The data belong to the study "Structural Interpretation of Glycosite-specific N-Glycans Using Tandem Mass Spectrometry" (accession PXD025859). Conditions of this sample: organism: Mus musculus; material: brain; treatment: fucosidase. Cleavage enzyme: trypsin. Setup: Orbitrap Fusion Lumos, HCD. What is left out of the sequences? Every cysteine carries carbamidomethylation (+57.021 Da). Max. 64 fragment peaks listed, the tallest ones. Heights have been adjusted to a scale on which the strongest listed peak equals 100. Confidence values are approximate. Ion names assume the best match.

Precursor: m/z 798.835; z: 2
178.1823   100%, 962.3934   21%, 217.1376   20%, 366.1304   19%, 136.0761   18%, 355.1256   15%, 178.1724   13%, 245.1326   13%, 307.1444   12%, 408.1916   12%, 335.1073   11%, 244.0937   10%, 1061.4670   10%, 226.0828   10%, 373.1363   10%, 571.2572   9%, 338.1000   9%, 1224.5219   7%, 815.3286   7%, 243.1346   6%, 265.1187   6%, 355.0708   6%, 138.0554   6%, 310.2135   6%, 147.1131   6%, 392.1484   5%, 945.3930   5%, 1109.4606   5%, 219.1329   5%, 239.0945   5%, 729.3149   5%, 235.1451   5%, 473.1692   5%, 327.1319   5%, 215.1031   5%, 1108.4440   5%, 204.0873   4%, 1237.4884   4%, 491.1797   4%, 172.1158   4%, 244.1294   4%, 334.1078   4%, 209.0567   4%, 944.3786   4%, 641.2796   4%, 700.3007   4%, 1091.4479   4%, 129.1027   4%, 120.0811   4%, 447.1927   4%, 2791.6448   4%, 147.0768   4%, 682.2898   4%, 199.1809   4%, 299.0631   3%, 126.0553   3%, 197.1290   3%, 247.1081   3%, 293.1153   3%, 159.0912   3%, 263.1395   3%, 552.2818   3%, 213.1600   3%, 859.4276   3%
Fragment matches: y7 at 962.39, imm Y at 136.08, b3-H2O at 355.13, y2 at 307.14, y3 at 408.19, b2 at 244.09, y8 at 1061.47, b2-H2O at 226.08, b3 at 373.14, y4 at 571.26, y9 at 1224.52, y6 at 815.33, y1 at 147.11, FDE internal at 392.15, y7-H2O at 944.38, y5 at 700.30, y1-H2O at 129.10, imm F at 120.08, y5-H2O at 682.29
Assignment: ENEYVFDEYTCK, probability 0.99
Mods: only the fixed ones | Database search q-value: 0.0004 | Measured neutral mass: 1595.655 Da | Order not fixed by the main ion series: E1-N2